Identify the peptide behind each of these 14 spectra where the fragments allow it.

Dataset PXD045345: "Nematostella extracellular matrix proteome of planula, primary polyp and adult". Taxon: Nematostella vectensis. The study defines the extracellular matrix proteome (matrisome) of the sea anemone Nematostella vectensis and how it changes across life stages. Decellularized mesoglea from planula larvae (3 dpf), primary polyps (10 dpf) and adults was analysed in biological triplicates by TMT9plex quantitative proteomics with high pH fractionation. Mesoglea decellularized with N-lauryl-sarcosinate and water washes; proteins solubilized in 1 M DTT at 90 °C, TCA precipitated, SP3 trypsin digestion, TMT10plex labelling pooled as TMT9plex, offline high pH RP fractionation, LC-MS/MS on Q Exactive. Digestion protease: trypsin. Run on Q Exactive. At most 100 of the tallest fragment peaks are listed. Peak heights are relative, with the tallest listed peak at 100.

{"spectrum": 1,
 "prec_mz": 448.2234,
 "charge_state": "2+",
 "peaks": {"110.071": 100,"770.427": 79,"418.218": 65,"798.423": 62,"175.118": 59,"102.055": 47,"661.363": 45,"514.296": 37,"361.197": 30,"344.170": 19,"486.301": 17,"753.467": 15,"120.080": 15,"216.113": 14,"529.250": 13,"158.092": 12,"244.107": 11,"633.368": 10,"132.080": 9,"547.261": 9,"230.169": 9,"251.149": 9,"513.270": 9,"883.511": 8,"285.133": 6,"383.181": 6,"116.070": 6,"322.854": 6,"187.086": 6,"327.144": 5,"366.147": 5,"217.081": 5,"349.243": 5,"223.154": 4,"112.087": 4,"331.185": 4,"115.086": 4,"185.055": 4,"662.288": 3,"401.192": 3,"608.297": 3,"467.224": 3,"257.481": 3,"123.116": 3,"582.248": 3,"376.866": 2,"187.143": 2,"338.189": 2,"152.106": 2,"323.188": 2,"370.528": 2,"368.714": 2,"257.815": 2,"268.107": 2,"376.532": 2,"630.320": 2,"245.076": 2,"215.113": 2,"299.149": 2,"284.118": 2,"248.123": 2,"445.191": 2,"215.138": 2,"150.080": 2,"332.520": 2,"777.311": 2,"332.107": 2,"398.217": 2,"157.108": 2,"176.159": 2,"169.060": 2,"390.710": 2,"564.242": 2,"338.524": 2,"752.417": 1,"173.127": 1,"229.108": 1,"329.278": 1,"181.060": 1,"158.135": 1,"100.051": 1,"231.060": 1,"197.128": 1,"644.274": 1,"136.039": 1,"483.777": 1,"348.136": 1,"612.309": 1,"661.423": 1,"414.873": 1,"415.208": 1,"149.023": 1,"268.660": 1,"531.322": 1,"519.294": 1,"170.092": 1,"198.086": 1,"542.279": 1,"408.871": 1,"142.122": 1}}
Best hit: not identified
Measured neutral mass: 894.432 Da

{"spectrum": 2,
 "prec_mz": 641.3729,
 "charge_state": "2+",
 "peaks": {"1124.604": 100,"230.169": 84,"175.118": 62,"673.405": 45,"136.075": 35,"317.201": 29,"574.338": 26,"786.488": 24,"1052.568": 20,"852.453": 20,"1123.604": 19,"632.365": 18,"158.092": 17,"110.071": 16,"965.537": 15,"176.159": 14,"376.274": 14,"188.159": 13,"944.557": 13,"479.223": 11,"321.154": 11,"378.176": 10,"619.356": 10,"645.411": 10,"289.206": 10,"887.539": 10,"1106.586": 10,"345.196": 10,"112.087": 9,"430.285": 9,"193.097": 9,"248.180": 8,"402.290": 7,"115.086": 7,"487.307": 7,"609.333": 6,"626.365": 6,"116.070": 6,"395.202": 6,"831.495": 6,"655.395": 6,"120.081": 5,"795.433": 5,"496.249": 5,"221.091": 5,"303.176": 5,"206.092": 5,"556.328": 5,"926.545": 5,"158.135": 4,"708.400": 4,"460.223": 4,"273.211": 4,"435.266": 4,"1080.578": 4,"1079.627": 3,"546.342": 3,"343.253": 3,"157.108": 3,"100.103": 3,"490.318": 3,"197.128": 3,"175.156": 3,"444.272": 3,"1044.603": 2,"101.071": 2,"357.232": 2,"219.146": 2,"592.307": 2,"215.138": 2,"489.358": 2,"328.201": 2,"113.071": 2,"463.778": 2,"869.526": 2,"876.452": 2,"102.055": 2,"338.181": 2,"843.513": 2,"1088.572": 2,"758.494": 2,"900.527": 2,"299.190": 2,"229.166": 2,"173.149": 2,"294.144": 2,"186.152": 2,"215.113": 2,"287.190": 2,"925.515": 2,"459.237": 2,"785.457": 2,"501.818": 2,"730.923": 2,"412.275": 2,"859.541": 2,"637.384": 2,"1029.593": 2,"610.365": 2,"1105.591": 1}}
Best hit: unknown
Measured neutral mass: 1280.731 Da

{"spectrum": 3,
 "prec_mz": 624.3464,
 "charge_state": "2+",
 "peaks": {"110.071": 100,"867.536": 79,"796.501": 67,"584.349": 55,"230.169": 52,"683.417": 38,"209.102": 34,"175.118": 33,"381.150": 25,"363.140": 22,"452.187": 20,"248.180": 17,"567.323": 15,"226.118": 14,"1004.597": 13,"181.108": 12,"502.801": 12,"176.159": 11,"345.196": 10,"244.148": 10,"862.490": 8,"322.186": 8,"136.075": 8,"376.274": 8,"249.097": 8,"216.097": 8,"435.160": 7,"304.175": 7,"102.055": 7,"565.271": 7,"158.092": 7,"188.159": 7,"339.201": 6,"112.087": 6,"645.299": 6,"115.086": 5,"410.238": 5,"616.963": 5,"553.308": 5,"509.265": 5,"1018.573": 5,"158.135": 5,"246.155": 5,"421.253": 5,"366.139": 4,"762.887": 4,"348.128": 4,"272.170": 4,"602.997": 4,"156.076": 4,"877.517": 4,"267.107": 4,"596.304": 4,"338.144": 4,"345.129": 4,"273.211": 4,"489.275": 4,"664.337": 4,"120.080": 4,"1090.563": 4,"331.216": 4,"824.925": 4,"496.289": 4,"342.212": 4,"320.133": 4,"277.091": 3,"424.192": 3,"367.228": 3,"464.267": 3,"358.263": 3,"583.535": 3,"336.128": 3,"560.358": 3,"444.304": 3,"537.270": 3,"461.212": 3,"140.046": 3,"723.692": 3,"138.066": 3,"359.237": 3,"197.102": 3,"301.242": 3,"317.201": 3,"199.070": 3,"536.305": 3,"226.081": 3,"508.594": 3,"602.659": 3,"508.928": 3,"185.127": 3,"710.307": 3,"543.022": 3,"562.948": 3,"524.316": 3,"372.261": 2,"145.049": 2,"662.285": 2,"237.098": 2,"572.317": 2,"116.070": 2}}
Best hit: no reliable match
Measured neutral mass: 1246.678 Da

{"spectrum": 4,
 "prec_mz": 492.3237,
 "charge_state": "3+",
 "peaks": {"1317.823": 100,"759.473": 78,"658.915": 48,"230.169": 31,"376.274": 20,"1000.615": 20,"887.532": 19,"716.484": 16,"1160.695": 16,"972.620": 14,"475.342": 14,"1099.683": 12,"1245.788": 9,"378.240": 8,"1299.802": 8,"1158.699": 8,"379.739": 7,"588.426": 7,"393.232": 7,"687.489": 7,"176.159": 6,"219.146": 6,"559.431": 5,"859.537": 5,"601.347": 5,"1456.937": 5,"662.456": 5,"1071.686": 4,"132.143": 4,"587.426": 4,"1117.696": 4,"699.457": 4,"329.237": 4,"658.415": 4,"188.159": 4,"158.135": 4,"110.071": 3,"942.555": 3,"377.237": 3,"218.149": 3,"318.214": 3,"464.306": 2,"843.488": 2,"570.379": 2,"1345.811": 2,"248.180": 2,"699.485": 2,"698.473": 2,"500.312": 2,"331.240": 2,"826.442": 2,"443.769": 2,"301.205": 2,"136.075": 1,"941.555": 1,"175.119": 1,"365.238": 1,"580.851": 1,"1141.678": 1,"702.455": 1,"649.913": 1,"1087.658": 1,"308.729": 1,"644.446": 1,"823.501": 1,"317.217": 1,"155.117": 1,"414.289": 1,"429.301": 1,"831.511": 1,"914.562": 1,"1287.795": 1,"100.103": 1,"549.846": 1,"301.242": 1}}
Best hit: (tmt)-K(tmt)GDQLVK(tmt) (prob. 0.95)
Share of listed intensity explained: 44% | Measured neutral mass: 1473.949 Da
Peak assignments:
ion	m/z
intact tag	230.17
y1	376.27
y2	475.34
a1	559.43
b1	587.43
y3	588.43
b2	644.45
y4-H2O	698.47
y4-NH3	699.46
y4	716.48
b3	759.47
y5	831.51
a4	859.54
b4	887.53
a5	972.62
b5	1000.62
a6	1071.69
b6	1099.68

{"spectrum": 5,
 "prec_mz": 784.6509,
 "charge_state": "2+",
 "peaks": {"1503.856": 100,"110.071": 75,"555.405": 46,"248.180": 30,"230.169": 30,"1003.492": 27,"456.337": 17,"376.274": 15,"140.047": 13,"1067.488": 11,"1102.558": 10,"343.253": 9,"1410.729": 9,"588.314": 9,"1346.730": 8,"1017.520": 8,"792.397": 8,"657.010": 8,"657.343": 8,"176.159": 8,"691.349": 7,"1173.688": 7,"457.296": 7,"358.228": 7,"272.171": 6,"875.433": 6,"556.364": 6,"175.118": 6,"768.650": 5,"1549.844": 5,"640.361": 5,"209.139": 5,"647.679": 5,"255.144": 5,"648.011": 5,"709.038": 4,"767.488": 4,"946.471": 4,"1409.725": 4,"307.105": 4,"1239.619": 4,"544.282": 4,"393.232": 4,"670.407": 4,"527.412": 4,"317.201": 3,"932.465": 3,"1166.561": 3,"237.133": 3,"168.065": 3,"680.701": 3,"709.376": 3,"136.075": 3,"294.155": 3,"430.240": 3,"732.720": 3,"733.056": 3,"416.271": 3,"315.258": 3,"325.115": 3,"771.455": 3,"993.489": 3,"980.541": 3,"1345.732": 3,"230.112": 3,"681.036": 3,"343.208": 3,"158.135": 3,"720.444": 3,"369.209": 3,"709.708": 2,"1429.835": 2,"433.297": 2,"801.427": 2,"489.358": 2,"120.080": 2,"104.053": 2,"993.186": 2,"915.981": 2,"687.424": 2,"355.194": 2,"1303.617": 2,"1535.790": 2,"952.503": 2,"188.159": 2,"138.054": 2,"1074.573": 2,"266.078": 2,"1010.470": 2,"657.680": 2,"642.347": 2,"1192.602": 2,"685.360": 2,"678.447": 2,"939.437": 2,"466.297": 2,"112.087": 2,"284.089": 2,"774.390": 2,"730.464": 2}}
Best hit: unknown
Measured neutral mass: 1567.287 Da

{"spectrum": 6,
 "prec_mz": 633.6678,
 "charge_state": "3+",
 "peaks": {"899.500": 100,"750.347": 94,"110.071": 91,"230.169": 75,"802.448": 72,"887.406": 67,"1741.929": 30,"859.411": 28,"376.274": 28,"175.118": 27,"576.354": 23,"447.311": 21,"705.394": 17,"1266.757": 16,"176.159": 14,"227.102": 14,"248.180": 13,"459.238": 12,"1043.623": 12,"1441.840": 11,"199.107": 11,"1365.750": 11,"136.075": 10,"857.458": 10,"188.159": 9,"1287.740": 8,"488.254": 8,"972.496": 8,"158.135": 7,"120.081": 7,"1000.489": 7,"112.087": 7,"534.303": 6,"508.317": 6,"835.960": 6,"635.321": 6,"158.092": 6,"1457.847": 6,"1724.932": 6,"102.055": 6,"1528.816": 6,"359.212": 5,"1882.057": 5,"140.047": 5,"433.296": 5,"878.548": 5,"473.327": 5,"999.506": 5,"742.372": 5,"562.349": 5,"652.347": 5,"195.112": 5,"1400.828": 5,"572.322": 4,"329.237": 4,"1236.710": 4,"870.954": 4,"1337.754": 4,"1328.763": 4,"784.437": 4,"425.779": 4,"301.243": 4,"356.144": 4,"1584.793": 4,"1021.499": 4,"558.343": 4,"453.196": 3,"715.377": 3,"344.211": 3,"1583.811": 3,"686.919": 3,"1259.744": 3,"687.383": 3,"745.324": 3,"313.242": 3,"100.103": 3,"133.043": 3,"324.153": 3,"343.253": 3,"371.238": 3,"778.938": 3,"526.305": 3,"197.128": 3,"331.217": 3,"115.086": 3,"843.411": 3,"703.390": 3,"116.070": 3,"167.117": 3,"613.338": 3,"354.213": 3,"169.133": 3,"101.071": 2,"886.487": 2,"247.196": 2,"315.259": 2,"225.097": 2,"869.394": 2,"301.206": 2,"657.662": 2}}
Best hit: (tmt)-EEFDHLPPEEAK(tmt) (prob. 0.99)
Share of listed intensity explained: 64% | Measured neutral mass: 1897.982 Da
Peak assignments:
ion	m/z
E immonium	102.06
H immonium	110.07
F immonium	120.08
PP-CO internal	167.12
PP internal	195.11
PE-CO internal	199.11
PE internal	227.10
intact tag	230.17
PPE internal	324.15
a1	331.22
PEE internal	356.14
b1	359.21
y1	376.27
y2	447.31
PPEE internal	453.20
b2	488.25
y3-H2O	558.34
y3	576.35
b3	635.32
y4-H2O	687.38
y4	705.39
b4	750.35
y5-H2O	784.44
y5	802.45
a5	859.41
b5-H2O	869.39
b5	887.41
y6	899.50
a6	972.50
b6	1000.49

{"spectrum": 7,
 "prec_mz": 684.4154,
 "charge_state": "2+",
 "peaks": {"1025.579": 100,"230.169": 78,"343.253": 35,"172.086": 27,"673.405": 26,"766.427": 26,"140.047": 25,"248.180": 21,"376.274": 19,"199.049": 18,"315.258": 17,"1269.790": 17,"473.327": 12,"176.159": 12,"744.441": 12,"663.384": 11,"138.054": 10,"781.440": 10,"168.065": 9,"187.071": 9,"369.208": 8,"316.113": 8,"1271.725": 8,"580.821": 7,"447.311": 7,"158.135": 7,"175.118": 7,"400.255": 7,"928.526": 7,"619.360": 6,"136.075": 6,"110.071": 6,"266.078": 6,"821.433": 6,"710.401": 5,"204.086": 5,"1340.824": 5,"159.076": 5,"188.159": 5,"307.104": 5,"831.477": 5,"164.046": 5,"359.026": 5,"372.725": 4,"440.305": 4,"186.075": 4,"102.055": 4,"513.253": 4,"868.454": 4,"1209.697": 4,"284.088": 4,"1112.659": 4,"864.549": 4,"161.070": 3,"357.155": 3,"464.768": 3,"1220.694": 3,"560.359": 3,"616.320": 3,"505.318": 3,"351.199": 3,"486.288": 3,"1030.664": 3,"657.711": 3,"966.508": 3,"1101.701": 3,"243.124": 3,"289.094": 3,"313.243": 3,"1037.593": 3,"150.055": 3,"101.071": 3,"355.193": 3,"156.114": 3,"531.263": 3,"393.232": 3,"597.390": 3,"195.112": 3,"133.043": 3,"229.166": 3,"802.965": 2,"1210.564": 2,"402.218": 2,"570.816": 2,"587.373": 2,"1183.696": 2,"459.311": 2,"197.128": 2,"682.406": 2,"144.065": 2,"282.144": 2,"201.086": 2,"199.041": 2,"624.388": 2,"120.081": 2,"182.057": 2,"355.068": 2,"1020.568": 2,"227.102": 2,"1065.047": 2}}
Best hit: (tmt)-LPPSPSSPK(tmt) (prob. 0.90)
Share of listed intensity explained: 38% | Measured neutral mass: 1366.816 Da
Peak assignments:
ion	m/z
intact tag	230.17
PPS internal	282.14
a1	315.26
b1	343.25
y5++	372.73
y1	376.27
b2	440.31
y7++	464.77
y2	473.33
y3	560.36
b4	624.39
y5	744.44
y6	831.48
y7	928.53
y8	1025.58

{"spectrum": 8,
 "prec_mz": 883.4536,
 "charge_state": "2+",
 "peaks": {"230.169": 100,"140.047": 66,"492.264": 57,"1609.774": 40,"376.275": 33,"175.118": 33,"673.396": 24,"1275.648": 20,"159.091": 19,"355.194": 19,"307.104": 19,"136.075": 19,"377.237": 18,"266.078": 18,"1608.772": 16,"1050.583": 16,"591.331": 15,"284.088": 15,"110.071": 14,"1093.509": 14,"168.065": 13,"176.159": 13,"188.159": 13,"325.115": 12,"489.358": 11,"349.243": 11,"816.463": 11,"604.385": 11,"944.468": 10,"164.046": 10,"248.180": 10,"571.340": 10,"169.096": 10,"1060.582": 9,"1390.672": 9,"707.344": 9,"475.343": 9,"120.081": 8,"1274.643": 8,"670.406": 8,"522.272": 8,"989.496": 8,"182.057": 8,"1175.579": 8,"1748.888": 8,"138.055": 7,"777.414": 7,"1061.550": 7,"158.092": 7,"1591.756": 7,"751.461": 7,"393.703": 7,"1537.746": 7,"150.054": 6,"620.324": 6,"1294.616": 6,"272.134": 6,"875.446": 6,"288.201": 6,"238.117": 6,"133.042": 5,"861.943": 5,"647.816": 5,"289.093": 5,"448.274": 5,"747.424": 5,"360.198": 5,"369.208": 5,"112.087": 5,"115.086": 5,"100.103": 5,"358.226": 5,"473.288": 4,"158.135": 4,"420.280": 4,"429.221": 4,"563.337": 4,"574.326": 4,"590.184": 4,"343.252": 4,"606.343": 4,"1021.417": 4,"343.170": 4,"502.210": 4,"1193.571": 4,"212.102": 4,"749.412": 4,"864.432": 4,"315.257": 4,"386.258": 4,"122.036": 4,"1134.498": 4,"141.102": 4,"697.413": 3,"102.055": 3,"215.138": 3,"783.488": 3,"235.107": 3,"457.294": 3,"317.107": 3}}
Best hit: (tmt)-FDVWSNDVTLANR (prob. 0.99)
Share of listed intensity explained: 34% | Measured neutral mass: 1764.893 Da
Peak assignments:
ion	m/z
R-NH3 immonium	112.09
F immonium	120.08
y1-NH3	158.09
W immonium	159.09
y1	175.12
intact tag	230.17
y2-NH3	272.13
SND internal	317.11
y3-NH3	343.17
a1	349.24
y3	360.20
b1	377.24
b2	492.26
a3	563.34
y5	574.33
b3	591.33
y6	673.40
a4	749.41
b4	777.41
y9	989.50
b7	1093.51
y10	1175.58
y11	1274.64

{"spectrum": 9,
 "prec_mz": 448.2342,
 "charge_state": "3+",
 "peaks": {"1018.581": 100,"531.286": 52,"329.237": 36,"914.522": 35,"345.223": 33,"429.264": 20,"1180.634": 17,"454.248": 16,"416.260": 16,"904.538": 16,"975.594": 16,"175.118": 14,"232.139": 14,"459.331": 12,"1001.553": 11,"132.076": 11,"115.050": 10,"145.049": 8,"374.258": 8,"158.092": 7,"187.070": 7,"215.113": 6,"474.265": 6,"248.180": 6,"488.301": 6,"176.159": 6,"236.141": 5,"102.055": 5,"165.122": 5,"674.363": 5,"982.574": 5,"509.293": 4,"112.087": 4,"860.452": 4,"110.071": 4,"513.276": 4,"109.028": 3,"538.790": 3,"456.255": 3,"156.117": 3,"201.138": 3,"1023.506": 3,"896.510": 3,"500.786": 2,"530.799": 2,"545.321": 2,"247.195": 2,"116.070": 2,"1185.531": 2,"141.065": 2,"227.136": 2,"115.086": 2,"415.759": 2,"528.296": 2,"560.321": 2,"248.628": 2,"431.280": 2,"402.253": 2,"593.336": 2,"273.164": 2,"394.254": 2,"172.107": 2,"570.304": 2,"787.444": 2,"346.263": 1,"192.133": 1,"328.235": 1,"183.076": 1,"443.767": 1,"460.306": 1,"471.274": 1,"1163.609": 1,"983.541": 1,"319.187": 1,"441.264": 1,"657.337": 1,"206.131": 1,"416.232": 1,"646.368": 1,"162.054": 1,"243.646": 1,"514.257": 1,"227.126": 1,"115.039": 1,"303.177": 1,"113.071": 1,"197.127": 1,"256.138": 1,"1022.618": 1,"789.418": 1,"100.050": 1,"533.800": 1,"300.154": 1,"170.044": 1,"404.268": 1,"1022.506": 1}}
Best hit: no reliable match
Measured neutral mass: 1341.681 Da

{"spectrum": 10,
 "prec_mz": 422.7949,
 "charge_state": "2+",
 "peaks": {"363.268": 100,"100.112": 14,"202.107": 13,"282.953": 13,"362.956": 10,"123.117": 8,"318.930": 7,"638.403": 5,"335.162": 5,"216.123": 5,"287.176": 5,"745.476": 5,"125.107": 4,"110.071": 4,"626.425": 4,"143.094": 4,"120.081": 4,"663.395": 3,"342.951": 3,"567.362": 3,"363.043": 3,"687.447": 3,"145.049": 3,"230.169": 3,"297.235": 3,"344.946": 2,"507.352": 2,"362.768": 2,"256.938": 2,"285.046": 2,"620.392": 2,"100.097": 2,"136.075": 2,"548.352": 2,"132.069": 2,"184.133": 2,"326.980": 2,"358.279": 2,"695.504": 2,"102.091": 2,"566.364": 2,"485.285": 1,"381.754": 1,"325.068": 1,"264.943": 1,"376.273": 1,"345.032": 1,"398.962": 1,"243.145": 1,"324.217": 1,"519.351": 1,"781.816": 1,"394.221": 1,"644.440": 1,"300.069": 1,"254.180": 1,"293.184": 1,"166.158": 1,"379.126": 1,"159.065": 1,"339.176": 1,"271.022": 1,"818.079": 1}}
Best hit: no confident match
Measured neutral mass: 843.575 Da

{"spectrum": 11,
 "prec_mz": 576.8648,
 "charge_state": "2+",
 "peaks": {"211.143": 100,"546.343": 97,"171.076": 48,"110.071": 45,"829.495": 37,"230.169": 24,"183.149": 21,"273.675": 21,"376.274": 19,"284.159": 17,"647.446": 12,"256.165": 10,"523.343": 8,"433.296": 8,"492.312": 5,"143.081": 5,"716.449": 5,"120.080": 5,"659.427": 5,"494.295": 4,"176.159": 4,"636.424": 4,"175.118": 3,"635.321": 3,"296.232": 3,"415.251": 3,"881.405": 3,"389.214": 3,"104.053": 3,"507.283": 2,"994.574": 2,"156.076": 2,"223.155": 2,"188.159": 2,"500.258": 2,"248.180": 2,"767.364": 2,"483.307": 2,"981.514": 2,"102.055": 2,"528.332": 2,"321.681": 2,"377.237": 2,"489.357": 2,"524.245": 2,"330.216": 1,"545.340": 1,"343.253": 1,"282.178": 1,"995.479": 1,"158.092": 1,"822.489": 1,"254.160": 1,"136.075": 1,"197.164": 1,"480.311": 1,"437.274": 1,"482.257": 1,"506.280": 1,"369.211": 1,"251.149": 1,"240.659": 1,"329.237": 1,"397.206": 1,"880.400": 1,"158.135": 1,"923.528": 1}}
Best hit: none found
Measured neutral mass: 1151.715 Da

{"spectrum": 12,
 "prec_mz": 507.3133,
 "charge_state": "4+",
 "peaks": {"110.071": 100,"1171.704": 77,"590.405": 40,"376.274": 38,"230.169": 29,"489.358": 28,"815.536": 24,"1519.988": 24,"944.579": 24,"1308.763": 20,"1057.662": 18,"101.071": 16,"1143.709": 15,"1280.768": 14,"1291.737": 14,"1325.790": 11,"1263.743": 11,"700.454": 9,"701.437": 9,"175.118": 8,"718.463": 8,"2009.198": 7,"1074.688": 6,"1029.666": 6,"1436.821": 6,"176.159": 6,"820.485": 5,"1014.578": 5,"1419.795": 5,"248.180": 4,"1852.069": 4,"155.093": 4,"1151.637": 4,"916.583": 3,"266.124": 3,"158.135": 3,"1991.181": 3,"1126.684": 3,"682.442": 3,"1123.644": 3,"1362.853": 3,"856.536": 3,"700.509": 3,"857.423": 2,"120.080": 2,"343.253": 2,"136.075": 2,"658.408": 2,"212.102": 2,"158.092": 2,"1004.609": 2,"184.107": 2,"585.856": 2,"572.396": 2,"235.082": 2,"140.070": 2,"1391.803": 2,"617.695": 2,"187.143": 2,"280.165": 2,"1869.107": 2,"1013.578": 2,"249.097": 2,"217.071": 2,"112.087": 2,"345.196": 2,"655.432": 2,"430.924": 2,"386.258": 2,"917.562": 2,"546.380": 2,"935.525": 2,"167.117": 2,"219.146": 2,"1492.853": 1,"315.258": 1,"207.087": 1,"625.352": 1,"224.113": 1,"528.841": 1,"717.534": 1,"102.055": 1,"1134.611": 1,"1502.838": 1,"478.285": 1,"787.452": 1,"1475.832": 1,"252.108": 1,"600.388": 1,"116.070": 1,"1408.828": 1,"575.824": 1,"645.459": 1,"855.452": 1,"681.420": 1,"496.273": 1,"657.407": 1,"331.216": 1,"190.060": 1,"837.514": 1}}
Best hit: (tmt)-IK(tmt)DELNHQTLK(tmt) (prob. 0.99)
Share of listed intensity explained: 73% | Measured neutral mass: 2025.224 Da
Peak assignments:
ion	m/z
Q immonium	101.07
E immonium	102.06
H immonium	110.07
NH-CO internal	224.11
intact tag	230.17
NH internal	252.11
HQ internal	266.12
a1	315.26
b1	343.25
y1	376.27
y2	489.36
y3-H2O	572.40
y3	590.41
y4-H2O	700.45
b2	700.51
y4-NH3	701.44
y4	718.46
b3	815.54
y5-H2O	837.51
a4	916.58
b4	944.58
a5	1029.67
b5	1057.66
a6	1143.71
b6	1171.70
a7	1280.77
b7-NH3	1291.74
b7	1308.76
a8	1408.83
b8-NH3	1419.80
b8	1436.82

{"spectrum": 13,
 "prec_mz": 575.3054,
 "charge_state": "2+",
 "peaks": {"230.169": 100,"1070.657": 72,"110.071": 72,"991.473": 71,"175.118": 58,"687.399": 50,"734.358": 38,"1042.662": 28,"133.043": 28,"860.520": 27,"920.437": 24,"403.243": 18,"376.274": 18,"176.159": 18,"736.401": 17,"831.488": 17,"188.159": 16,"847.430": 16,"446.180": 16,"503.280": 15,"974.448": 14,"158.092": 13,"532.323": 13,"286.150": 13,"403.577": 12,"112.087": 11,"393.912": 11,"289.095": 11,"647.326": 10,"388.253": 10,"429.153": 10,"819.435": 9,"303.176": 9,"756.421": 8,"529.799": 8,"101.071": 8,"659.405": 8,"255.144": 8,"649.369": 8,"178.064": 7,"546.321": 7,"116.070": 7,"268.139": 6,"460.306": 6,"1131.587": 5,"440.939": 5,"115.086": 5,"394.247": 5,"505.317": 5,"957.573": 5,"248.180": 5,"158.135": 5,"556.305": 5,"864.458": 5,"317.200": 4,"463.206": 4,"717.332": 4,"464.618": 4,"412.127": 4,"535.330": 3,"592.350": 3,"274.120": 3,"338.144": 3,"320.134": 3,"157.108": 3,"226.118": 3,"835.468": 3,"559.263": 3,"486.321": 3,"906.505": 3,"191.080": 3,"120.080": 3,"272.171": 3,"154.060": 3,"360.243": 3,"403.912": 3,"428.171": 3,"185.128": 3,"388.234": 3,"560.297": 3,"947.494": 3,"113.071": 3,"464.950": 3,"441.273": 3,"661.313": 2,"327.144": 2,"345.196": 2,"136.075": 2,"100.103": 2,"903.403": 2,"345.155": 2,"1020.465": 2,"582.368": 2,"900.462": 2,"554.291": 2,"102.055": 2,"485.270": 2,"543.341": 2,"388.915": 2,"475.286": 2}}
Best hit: (tmt)-WSALC(cam)QR (prob. 0.65)
Measured neutral mass: 1148.596 Da
Peak assignments:
ion	m/z
Q immonium	101.07
R-NH3 immonium	112.09
C(cam) immonium	133.04
y1-H2O	157.11
y1-NH3	158.09
y1	175.12
intact tag	230.17
y2-NH3	286.15
y2	303.18
ALC(cam) internal	345.16
a1	388.25
y3-NH3	446.18
y3	463.21
a2	475.29
b2-H2O	485.27
b2	503.28
a3	546.32
b3-H2O	556.31
y4-NH3	559.26
y5	647.33
a4	659.41
b4	687.40
y6-NH3	717.33
y6	734.36
a5	819.44
b5	847.43

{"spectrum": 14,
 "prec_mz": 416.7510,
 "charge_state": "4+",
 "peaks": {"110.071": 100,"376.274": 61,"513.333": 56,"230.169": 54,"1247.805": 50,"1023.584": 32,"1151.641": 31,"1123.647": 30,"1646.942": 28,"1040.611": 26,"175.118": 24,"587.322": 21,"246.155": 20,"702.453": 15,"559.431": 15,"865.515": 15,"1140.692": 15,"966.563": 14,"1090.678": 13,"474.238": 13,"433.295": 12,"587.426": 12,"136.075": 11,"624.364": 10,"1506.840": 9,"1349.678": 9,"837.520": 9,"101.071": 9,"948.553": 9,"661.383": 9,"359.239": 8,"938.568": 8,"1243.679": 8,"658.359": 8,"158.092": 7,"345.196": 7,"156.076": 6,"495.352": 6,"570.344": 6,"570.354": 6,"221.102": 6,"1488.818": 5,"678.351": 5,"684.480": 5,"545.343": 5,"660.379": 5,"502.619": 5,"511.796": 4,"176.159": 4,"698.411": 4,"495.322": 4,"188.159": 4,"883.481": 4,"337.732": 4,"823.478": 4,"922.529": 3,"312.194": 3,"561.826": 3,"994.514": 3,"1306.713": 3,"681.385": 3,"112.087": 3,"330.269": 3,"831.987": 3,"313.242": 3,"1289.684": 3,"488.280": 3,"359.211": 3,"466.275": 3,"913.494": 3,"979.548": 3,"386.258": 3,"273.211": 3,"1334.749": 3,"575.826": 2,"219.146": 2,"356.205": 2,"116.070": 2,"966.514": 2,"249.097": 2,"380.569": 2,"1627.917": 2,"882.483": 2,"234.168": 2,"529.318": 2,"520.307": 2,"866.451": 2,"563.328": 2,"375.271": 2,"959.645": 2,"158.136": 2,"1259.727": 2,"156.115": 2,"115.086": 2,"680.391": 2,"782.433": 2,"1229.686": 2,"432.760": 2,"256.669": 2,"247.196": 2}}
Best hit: (tmt)-DK(tmt)YTGQHK(tmt) (prob. 0.90)
Share of listed intensity explained: 50% | Measured neutral mass: 1662.975 Da
Peak assignments:
ion	m/z
Q immonium	101.07
H immonium	110.07
Y immonium	136.08
intact tag	230.17
b1	345.20
y1	376.27
y2-H2O	495.32
y2	513.33
y3-NH3	624.36
y4-NH3	681.39
y4	698.41
b2	702.45
y5-NH3	782.43
a3	837.52
b3	865.52
a4	938.57
b4-H2O	948.55
b4	966.56
b5	1023.58
a6	1123.65
b6	1151.64